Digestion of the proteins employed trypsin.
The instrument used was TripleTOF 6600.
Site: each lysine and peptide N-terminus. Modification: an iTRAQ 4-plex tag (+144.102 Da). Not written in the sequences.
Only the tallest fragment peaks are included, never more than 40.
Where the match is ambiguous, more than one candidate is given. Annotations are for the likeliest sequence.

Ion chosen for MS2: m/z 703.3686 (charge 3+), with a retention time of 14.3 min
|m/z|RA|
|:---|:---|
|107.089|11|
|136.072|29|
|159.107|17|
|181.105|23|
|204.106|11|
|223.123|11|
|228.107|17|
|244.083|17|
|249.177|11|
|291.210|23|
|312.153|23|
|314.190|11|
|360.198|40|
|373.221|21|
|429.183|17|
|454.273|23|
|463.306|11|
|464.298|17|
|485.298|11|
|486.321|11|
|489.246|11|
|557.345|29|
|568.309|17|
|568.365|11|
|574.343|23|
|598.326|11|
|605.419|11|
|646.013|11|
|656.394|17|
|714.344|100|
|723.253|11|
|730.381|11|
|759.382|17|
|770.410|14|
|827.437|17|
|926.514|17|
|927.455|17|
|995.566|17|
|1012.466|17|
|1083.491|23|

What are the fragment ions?
m/z 291.21: y1 +K
m/z 454.27: y2 +Y
m/z 568.31: y3 +N
m/z 1012.47: y8
m/z 1083.49: y9 +A
m/z 360.20: b3 +SGA
m/z 714.34: b7
m/z 827.44: b8 +I
m/z 926.51: b9 +V
m/z 136.07: immonium Y

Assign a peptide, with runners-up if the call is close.
SGAPAADIVVAQDGSGNYK (confident, 99%)

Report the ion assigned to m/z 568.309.
m/z 568.309 is labelled y3, which refers to the last 3 residues (NYK), charge 1+.

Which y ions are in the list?
y1, y2, y3, y8 and y9.

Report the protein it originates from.
Pectinesterase (COLO4_13093, A0A1R3JYG7), residues 212 to 230.

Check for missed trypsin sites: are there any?
No missed sites.